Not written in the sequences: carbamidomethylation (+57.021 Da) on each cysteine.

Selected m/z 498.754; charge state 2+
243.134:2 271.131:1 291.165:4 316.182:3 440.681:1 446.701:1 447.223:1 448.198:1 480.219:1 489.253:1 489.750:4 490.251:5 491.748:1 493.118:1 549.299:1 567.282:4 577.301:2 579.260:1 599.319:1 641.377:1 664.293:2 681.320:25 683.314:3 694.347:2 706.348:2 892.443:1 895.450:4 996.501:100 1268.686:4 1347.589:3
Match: TK(+86.04)NFESGK (prob. 90%)
Chemical formula: C43H69N11O16 | Cleavages seen: 5 of 7 | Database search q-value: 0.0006 | Protein match: Synaptosomal-associated protein 23 (Snap23, O09044) | Residues: 90-97 | Taxon: Mus musculus | Stretches of unproven order: S6-K8
Peaks accounted for: 291.165 [y3]; 316.182 [b2]; 489.750 [precursor-H2O++]; 490.251 [precursor-H2O++ isotope]; 549.299 [a4]; 567.282 [y5]; 577.301 [b4]; 664.293 [y6-NH3]; 681.320 [y6]; 706.348 [b5]; 895.450 [y7]; 996.501 [precursor]

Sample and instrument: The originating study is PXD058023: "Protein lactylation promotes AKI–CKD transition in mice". The biological source of the sample is Mus musculus. Conditions of this sample: material: kidney. The enzyme used for digestion was trypsin. MS instrument: timsTOF Pro. These are deconvoluted peaks, so an ion of higher charge, the precursor included, can appear at its 1+ m/z.